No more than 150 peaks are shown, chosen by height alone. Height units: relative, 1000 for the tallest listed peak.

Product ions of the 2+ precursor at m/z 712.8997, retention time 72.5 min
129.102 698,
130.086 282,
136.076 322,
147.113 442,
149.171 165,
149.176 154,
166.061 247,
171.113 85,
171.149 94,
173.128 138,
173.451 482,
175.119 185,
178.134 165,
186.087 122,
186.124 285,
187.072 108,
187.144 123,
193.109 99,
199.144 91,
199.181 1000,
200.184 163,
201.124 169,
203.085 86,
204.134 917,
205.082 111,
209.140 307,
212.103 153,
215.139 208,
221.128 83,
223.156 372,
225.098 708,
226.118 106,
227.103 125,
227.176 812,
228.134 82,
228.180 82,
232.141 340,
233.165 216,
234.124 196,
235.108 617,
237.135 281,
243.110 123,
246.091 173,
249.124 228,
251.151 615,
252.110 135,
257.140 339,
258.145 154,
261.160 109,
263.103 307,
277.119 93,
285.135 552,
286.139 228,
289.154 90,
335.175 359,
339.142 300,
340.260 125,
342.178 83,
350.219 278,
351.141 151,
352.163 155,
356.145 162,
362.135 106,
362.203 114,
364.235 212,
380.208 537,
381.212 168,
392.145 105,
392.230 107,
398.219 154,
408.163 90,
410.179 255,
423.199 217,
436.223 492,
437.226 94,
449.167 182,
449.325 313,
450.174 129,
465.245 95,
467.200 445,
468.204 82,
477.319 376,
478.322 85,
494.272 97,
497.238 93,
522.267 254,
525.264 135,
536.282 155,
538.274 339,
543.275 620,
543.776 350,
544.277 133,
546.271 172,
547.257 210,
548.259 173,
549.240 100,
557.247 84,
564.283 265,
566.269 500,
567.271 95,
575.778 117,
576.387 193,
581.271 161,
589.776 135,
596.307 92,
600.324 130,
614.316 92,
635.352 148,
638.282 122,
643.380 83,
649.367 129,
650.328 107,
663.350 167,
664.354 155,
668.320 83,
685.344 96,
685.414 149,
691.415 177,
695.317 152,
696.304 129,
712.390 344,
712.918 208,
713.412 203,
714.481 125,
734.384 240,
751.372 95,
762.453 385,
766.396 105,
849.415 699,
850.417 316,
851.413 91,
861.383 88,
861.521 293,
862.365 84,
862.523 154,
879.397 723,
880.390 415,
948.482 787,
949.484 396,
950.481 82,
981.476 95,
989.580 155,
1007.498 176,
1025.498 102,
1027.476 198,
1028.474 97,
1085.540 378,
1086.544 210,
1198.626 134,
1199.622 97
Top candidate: IILHVDAVQTMGK [99%]
Chemical formula: C63H109N17O18S; Explained intensity: 42%; Bonds covered: 11 of 12; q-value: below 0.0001; From protein: Cysteine desulfurase (nifS, D5RE20); Species: Fusobacterium nucleatum; Measured neutral mass: 1423.785 Da; Residues whose order the peaks leave open: none
Assignments: 199.181 a2; 204.134 y2; 227.176 b2; 948.482 y9; 849.415 y8; 129.102 y1-H2O; 543.275 y10^2; 436.223 y4; 147.113 y1; 949.484 y9 M+1; 762.453 b7; 1085.540 y10; 477.319 b4; 335.175 y3; 543.776 y10^2 M+1; 850.417 y8 M+1; 449.325 a4; 861.521 b8; 186.124 y2-H2O; 130.086 y1-NH3; 350.219 internal LHV; 564.283 y5; 734.384 y7; 286.139 internal VDA; 423.199 internal HVDA; 364.235 internal ILH; 1086.544 y10 M+1; 547.257 y5-NH3; 576.387 b5; 691.415 b6; 546.271 y5-H2O; 663.350 y6; 200.184 a2 M+1; 352.163 internal HVD; 989.580 b9; 862.523 b8 M+1; 1198.626 y11; 544.277 y10^2 M+2; 340.260 b3; 1199.622 y11 M+1; 465.245 internal LHVD; 437.226 y4 M+1; 851.413 y8 M+2; 478.322 b4 M+1; 950.481 y9 M+2; 228.180 b2 M+1
Probable co-eluting peptide: HFIPEEFYSQK, 2+, precursor 712.85. Ions: 285.135 b2; 362.203 y3; 398.219 b3; 525.264 y4; 1027.476 y8

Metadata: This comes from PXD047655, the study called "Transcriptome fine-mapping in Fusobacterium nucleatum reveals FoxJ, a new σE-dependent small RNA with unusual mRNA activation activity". Taxonomy: Fusobacterium nucleatum subsp. nucleatum ATCC 23726. Sample conditions: strain: ATCC 23726; material: cells; genome: NZ_CP028109.1. The protease here was trypsin. Instrument used: Orbitrap Fusion. Fragmentation used: HCD.